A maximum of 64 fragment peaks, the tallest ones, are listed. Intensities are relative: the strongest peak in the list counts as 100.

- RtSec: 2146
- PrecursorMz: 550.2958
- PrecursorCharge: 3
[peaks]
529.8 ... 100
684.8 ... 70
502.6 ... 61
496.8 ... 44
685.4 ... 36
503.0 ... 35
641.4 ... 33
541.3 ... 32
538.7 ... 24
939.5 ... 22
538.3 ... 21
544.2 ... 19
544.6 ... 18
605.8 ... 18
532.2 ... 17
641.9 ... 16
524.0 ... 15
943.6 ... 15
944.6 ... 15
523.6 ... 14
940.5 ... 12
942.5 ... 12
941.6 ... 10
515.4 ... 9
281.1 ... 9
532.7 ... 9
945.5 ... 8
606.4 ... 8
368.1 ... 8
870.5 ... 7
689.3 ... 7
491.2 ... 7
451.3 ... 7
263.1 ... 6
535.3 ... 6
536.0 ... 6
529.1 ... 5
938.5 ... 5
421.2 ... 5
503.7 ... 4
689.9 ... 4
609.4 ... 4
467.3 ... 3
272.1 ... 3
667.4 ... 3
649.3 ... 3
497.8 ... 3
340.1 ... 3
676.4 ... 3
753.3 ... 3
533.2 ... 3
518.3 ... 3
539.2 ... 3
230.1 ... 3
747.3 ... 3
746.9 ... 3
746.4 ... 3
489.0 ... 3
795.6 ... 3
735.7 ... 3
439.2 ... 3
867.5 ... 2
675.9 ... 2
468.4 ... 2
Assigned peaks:
263.1,b2-18
272.1,y2
281.1,b2
340.1,a3
368.1,b3
421.2,b4-18
439.2,b4
467.3,y5^2+
502.6,y10^3+
544.6,parent-18^3+
605.8,y7^2+
641.4,y8^2+
684.8,y9^2+
689.3,b9^2+
Proposed peptide: [+42.0106]-THSANYTQK[+304.2071]PR
Match confidence: near certain
Formula: C65[13C]7H114N20[15N]2O22
Precursor mass error: +0.1 ppm
Matched intensity: 29%
Cleavages seen: 6 of 10
Source protein: Putative small membrane protein (KY5_3726, A0A291QB96)
Protein positions: 2-12
Organism: Streptomyces formicae
Measured neutral mass: 1647.866 Da

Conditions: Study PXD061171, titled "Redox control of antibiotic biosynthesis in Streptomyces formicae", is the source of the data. The specimen is from Streptomyces formicae. Sample conditions: material: whole-cell biomass; medium: SFM agar; time: 5 days growth. Proteolysis was carried out with trypsin. Instrument used: Orbitrap Eclipse. Fragmentation used: CID. Fragment masses are of low resolution, good to about 0.5 m/z.